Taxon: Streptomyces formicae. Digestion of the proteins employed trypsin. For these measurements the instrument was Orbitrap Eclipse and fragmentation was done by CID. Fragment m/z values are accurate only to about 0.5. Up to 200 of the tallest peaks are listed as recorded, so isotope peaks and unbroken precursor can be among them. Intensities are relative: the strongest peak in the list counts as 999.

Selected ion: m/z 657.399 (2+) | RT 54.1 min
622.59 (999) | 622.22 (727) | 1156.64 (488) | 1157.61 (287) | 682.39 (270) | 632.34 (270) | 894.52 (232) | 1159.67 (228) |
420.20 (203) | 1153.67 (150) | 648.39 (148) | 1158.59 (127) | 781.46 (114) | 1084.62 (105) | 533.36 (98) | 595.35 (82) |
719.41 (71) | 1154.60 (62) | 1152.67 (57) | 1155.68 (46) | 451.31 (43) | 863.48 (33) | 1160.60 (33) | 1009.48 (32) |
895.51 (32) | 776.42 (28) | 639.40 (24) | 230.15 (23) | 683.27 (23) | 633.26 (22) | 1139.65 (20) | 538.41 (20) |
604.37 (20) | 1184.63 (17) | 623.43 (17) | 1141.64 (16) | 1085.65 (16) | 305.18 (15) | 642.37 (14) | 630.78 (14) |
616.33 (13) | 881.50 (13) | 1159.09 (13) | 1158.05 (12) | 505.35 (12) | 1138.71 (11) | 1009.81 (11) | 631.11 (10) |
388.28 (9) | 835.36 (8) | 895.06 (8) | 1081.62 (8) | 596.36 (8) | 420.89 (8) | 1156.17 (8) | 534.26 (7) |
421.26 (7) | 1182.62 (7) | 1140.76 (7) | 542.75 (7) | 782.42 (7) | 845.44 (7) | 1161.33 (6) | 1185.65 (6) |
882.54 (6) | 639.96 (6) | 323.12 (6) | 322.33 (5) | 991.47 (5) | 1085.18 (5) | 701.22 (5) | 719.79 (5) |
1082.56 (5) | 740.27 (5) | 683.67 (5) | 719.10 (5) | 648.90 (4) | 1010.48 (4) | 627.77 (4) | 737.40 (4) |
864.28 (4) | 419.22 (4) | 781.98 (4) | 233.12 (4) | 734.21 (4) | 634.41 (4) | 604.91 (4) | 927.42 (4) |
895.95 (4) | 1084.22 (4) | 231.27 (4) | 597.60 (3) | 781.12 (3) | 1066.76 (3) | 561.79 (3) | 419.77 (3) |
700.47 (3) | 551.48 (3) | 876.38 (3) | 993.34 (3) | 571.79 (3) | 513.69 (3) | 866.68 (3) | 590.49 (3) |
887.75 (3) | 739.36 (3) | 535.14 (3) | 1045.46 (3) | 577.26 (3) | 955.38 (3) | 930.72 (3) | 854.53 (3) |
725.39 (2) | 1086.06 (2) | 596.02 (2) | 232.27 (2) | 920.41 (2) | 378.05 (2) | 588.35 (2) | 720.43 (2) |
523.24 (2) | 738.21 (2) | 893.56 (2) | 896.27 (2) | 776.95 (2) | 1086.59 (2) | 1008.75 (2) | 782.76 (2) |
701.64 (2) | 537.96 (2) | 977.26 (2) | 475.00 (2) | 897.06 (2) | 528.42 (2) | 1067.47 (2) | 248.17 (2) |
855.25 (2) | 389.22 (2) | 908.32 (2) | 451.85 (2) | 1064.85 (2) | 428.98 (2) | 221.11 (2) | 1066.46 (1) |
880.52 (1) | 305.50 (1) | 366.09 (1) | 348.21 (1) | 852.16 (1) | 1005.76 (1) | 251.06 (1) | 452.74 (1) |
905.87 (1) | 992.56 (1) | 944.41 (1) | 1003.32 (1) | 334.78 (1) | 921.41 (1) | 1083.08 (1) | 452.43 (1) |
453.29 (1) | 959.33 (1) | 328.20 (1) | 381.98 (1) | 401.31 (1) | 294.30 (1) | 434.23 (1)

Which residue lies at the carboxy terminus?
Residue: lysine (K).

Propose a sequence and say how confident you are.
1) [+304.2071]-DLVSGSK[+304.2071] [very strong]

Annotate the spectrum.
| m/z | ion |
|---|---|
| 420.20 | b1 |
| 451.31 | y1 |
| 533.36 | b2 |
| 534.26 | b2 13C |
| 538.41 | y2 |
| 595.35 | y3 |
| 632.34 | b3 |
| 633.26 | b3 13C |
| 648.39 | precursor-H2O++ |
| 682.39 | y4 |
| 683.27 | y4 13C |
| 719.41 | b4 |
| 776.42 | b5 |
| 781.46 | y5 |
| 863.48 | b6 |
| 894.52 | y6 |

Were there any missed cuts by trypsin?
Zero missed sites.

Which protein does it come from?
DNA-binding protein HU 2 (KY5_5733, A0A291QGC7), residues 86 to 92; number of other genes with the same peptide: 1.